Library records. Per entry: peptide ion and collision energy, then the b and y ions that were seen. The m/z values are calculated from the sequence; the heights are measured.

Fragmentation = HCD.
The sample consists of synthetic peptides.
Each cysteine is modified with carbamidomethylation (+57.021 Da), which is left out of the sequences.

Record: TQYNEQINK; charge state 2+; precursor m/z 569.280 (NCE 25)
147.113=4 <y1>
230.114=65 <b2>
261.156=12 <y2>
374.240=5 <y3>
393.177=6 <b3>
454.727=2 <y7²⁺>
502.298=5 <y4>
507.220=2 <b4>
518.757=6 <y8²⁺>
631.341=6 <y5>
636.262=2 <b5>
745.384=20 <y6>
764.321=2 <b6>
877.405=3 <b7>
908.447=100 <y7>
991.448=1 <b8>
1036.506=1 <y8>

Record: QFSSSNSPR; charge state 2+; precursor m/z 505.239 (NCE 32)
175.119=12 <y1>
272.172=23 <y2>
359.204=23 <y3>
473.247=23 <y4>
560.279=47 <y5>
647.311=43 <y6>
734.343=100 <y7>
881.411=16 <y8>

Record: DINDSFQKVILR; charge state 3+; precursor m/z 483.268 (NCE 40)
175.119=98 <y1>
229.118=21 <b2>
288.203=36 <y2>
343.161=5 <b3>
401.287=76 <y3>
452.292=12 <y7²⁺>
495.808=30 <y8²⁺>
500.355=100 <y4>
553.322=26 <y9²⁺>
610.343=32 <y10²⁺>
628.450=86 <y5>
756.509=65 <y6>
903.577=34 <y7>
990.609=23 <y8>

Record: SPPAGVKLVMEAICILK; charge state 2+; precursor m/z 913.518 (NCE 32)
147.113=31 <y1>
185.092=54 <b2>
260.197=66 <y2>
282.145=22 <b3>
353.182=20 <b4>
373.281=15 <y3>
509.272=57 <b6>
533.312=55 <y4>
555.305=13 <b11²⁺>
717.433=25 <y6>
727.381=49 <b14²⁺>
750.451=18 <b8>
821.475=100 <y15²⁺>
846.475=19 <y7>
870.002=71 <y16²⁺>
977.516=30 <y8>
1076.584=29 <y9>
1189.668=54 <y10>
1293.724=21 <b13>
1317.763=59 <y11>
1641.943=22 <y15>

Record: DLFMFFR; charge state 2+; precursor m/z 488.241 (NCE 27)
175.119=6 <y1>
229.118=30 <b2>
322.187=6 <y2>
374.186=7 <y5²⁺>
376.187=10 <b3>
469.256=40 <y3>
600.296=61 <y4>
747.365=100 <y5>

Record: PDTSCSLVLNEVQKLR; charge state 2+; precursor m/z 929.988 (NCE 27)
175.119=23 <y1>
213.087=18 <b2>
314.135=48 <b3>
544.357=18 <y4>
761.313=31 <b7>
773.424=20 <y13²⁺>
823.948=100 <y14²⁺>
860.382=26 <b8>
886.510=44 <y7>
999.595=71 <y8>
1098.663=37 <y9>
1298.779=30 <y11>
1458.810=20 <y12>

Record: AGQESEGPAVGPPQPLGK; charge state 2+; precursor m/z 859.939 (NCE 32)
147.113=15 <y1>
204.134=20 <y2>
257.124=15 <b3>
414.271=78 <y4>
473.199=10 <b5>
602.242=10 <b6>
736.435=53 <y7>
793.457=100 <y8>
827.353=10 <b9>
892.525=21 <y9>
926.421=10 <b10>
1060.615=27 <y11>
1117.636=36 <y12>
1333.711=15 <y14>

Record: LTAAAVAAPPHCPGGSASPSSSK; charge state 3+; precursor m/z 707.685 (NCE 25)
147.113=1 <y1>
161.092=1 <y3²⁺>
215.139=6 <b2>
234.145=1 <y2>
286.176=3 <b3>
357.213=9 <b4>
428.250=10 <b5>
481.233=3 <y11²⁺>
505.262=5 <y5>
527.319=6 <b6>
629.778=3 <y13²⁺>
669.393=4 <b8>
678.304=4 <y14²⁺>
726.830=100 <y15²⁺>
729.862=2 <b16²⁺>
750.363=1 <y8>
762.349=29 <y16²⁺>
765.380=1 <b17²⁺>
797.868=36 <y17²⁺>
807.384=3 <y9>
847.402=27 <y18²⁺>
882.920=20 <y19²⁺>
918.439=8 <y20²⁺>
953.957=11 <y21²⁺>
961.458=7 <y11>
1004.481=5 <y22²⁺>
1121.489=2 <y12>
1355.601=2 <y14>
1452.654=2 <y15>

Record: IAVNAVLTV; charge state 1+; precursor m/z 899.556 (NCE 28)
185.128=6 <b2>
219.134=4 <y2>
284.197=13 <b3>
332.218=3 <y3>
398.240=38 <b4>
431.286=1 <y4>
469.277=100 <b5>
502.324=1 <y5>
568.345=84 <b6>
616.366=2 <y6>
681.429=17 <b7>
715.435=1 <y7>
782.477=9 <b8>

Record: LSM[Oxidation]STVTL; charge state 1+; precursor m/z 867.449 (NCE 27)
201.123=4 <b2>
233.150=5 <y2>
348.159=8 <b3>
435.191=24 <b4>
520.298=5 <y5>
536.238=30 <b5>
635.307=100 <b6>
667.333=36 <y6>
736.355=47 <b7>
754.365=19 <y7>

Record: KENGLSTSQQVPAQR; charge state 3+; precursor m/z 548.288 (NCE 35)
175.119=13 <y1>
236.137=16 <y4²⁺>
258.145=1 <b2>
285.672=1 <y5²⁺>
303.178=3 <y2>
315.166=1 <b6²⁺>
372.188=2 <b3>
374.215=7 <y3>
429.209=1 <b4>
471.267=100 <y4>
537.265=4 <b10²⁺>
542.293=10 <b5>
570.336=18 <y5>
586.799=2 <b11²⁺>
629.325=5 <b6>
636.339=1 <y12²⁺>
698.394=14 <y6>
730.373=7 <b7>
817.405=5 <b8>
826.453=2 <y7>
945.464=6 <b9>
1073.522=6 <b10>
1172.591=1 <b11>

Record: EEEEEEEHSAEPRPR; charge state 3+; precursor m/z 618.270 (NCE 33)
259.092=61 <b2>
263.166=100 <y4²⁺>
406.722=32 <y7²⁺>
475.252=61 <y8²⁺>
525.326=18 <y4>
539.773=52 <y9²⁺>
604.294=83 <y10²⁺>
668.816=73 <y11²⁺>
733.337=75 <y12²⁺>
797.858=96 <y13²⁺>
862.380=25 <y14²⁺>

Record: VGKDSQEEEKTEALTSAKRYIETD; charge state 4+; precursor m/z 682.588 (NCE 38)
134.045=100 <y1>
157.097=30 <b2>
235.092=86 <y2>
244.129=15 <b5²⁺>
285.192=12 <b3>
400.219=29 <b4>
487.251=8 <b5>
592.301=26 <y10²⁺>
615.310=11 <b6>
616.294=11 <b11²⁺>
648.843=9 <y11²⁺>
684.362=14 <y12²⁺>
716.334=16 <b13²⁺>
744.352=21 <b7>
748.883=12 <y13²⁺>
796.384=35 <y6>
799.407=33 <y14²⁺>
815.054=15 <y21³⁺>
863.455=20 <y15²⁺>
924.479=25 <y7>
927.976=13 <y16²⁺>
995.516=45 <y8>
1002.437=19 <b9>
1082.548=77 <y9>
1183.595=66 <y10>
1296.679=29 <y11>
1367.717=20 <y12>
1496.759=16 <y13>